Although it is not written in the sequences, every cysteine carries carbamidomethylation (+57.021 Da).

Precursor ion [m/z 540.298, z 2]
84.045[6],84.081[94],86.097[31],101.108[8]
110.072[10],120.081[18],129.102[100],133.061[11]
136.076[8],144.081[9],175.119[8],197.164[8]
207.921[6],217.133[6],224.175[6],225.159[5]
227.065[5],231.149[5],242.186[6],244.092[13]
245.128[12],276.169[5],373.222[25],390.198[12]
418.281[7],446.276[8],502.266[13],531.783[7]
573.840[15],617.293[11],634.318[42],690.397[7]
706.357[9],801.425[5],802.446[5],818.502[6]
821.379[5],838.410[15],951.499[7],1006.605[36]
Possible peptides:
* KLGFPFKEN (very strong)
PTMs: none
Chemical formula: C52H78N12O13
Calculated monoisotopic mass: 1078.5811 Da
Protein: Large ribosomal subunit protein uL5 (rplE, A0A9R0NRD2)
Species: Amycolatopsis mediterranei
Precursor neutral mass: 1078.581 Da
Peaks accounted for:
84.045[6] [imm(E-H2O)],84.081[94] [imm(K-NH3)],86.097[31] [imm(L/I)],101.108[8] [a1]
110.072[10] [unassigned],120.081[18] [imm(F)],129.102[100] [unassigned],133.061[11] [y1]
136.076[8] [unassigned],144.081[9] [unassigned],175.119[8] [unassigned],197.164[8] [unassigned]
207.921[6] [unassigned],217.133[6] [unassigned],224.175[6] [b2-H2O],225.159[5] [b2-NH3]
227.065[5] [unassigned],231.149[5] [unassigned],242.186[6] [b2],244.092[13] [y2-H2O]
245.128[12] [unassigned],276.169[5] [unassigned],373.222[25] [internal PFK],390.198[12] [y3]
418.281[7] [a4],446.276[8] [b4],502.266[13] [internal PFKE],531.783[7] [precursor-NH3++]
573.840[15] [unassigned],617.293[11] [y5-NH3],634.318[42] [y5],690.397[7] [b6]
706.357[9] [unassigned],801.425[5] [unassigned],802.446[5] [unassigned],818.502[6] [unassigned]
821.379[5] [y7-NH3],838.410[15] [y7],951.499[7] [y8],1006.605[36] [unassigned]

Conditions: The sample originates from Amycolatopsis mediterranei S699. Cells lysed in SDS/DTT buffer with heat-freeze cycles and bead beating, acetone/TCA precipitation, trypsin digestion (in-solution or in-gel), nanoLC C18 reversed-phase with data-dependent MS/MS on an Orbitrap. Conditions of this sample: material: cells. The protease here was trypsin. Instrument = Q Exactive.